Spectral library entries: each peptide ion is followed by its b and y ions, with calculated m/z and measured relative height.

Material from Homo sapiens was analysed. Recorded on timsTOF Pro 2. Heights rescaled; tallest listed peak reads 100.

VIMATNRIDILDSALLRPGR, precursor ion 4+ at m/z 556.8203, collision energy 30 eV
329.1932 14 [y3]
356.2348 17 [y6++]
435.2694 100 [y8++]
492.7829 13 [y9++]
549.3250 14 [y10++]
598.3784 7 [y5]
605.8669 16 [y11++]
663.3804 35 [y12++]
854.9945 11 [y15++]
869.5316 14 [y8]
870.4899 4 [b16++]
984.5585 3 [y9]
1014.5401 13 [b9]

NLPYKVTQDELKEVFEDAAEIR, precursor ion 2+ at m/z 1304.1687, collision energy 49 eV
559.3198 100 [y5]
1049.5262 88 [y9]
1306.6637 23 [y11]
1429.7686 100 [b12]
1548.7904 26 [y13]

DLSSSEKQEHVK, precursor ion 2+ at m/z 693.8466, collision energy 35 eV
246.1812 56 [y2]
640.3413 37 [y5]
768.4363 64 [y6]
897.4789 100 [y7]
984.5109 29 [y8]
1004.4531 47 [b9]
1071.5430 71 [y9]
1141.5120 14 [b10]
1158.5750 16 [y10]

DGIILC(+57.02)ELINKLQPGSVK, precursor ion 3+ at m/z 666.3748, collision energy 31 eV
399.2238 50 [b4]
487.2875 32 [y5]
728.4301 22 [y7]
743.4083 100 [y13++]
801.3811 41 [b7]
970.5680 27 [y9]
1083.6521 46 [y10]

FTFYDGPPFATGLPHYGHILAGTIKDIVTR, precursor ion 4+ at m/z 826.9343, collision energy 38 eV
473.2900 19 [y8++]
488.3191 78 [y4]
674.2820 32 [b5]
747.4435 38 [y14++]
946.0311 100 [y17++]
1002.5942 54 [y9]
1031.0839 45 [y19++]
1186.7155 33 [y11]
1239.1868 65 [y23++]
1287.7131 41 [y24++]

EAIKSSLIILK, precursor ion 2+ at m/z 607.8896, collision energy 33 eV
260.1969 81 [y2]
314.1711 31 [b3]
373.2809 14 [y3]
442.2660 30 [b4]
486.3650 39 [y4]
529.2980 29 [b5]
616.3301 32 [b6]
686.4811 56 [y6]
729.4141 31 [b7]
773.5131 100 [y7]
842.4982 13 [b8]
901.6081 44 [y8]
955.5823 32 [b9]
1014.6921 35 [y9]
1085.7292 81 [y10]

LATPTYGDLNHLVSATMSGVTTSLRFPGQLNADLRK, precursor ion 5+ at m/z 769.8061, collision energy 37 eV
286.1761 20 [b3]
303.2139 25 [y2]
415.2481 26 [y7++]
416.2980 47 [y3]
531.3250 11 [y4]
556.3146 38 [y10++]
592.2908 62 [b11++]
704.3614 9 [b7]
707.8993 9 [y12++]
716.4050 30 [y6]
764.4413 35 [y13++]
807.9573 100 [y14++]
829.4890 41 [y7]
858.4812 38 [y15++]
909.0051 71 [y16++]
958.5392 48 [y17++]
1030.5660 10 [y19++]
1096.0862 11 [y20++]
1146.6101 27 [y21++]

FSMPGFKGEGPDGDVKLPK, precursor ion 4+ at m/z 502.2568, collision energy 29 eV
244.1656 65 [y2]
484.7742 32 [y9++]
485.3446 15 [y4]
513.2849 42 [y10++]
584.4130 32 [y5]
606.3170 100 [y12++]
670.3644 33 [y13++]
756.4614 67 [y7]
820.9358 77 [y16++]
871.4883 32 [y8]
1211.6266 39 [y12]
1422.5995 15 [b14]

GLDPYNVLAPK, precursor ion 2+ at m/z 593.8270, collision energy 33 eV
244.1656 76 [y2]
286.1397 100 [b3]
315.2027 56 [y3]
428.2867 31 [y4]
527.3552 78 [y5]
641.3981 51 [y6]
804.4614 66 [y7]
872.4512 92 [b8]
901.5142 95 [y8]
1016.5411 68 [y9]